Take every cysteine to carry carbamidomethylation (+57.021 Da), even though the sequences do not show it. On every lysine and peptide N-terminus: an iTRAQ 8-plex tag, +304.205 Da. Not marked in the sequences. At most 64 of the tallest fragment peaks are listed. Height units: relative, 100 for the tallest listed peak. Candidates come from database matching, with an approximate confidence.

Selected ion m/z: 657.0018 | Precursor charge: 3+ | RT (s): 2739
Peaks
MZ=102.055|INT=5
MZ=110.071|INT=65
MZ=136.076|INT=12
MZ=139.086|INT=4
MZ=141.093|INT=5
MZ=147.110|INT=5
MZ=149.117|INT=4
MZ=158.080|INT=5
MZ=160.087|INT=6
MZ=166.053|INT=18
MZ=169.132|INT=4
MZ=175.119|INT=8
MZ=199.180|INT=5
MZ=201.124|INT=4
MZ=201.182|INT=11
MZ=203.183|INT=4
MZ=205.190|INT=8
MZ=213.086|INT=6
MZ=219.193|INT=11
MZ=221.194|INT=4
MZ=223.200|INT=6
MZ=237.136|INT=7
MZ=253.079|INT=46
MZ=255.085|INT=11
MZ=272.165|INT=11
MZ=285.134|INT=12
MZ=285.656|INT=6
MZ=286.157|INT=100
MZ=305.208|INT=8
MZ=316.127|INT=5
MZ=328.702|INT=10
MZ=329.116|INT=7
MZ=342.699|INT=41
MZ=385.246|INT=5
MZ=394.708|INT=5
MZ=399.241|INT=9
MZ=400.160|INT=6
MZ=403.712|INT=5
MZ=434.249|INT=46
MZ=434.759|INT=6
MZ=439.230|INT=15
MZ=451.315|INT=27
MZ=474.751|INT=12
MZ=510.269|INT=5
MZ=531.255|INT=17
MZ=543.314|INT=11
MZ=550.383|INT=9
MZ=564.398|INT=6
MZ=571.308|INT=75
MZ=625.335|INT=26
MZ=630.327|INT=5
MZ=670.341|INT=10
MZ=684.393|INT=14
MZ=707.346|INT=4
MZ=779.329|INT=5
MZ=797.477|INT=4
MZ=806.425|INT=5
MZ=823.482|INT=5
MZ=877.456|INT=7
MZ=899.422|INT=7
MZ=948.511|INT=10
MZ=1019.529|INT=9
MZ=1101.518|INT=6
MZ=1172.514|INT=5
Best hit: EHIIASDGPDVHFDL
Probability correct: 99%
Modified residues: only the fixed ones
Explained intensity: 53%
Backbone bonds with an ion: 8 of 14
Protein: VCBS repeat-containing protein (C7M84_000902, A0A423TV81)
Position in protein: 168-182
Protein's organism: Penaeus vannamei
Observed mass: 1967.984 Da
Peptide ends: one end was not made by the enzyme
Annotated peaks:
531.255 → y4
630.327 → y5 +V
899.422 → y8 +GPD
1172.514 → y11 +ASD
434.249 → b1 +E
571.308 → b2 +H
286.157 → b2^2
684.393 → b3 +I
342.699 → b3^2
797.477 → b4 +I
399.241 → b4^2
434.759 → b5^2 +A
670.341 → b10^2
543.314 → a2
213.086 → int PD
285.134 → int HF
400.160 → int HFD
102.055 → Imm-E
110.071 → Imm-H
305.208 → intact tag

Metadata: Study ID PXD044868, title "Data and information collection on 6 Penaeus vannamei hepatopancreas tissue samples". The sample was obtained from Penaeus vannamei. Conditions of this sample: material: hepatopancreas; treatment: white spot syndrome virus infection; time: 12 h post infection. The protein sample was treated with trypsin for digestion. For these measurements the instrument was Q Exactive HF.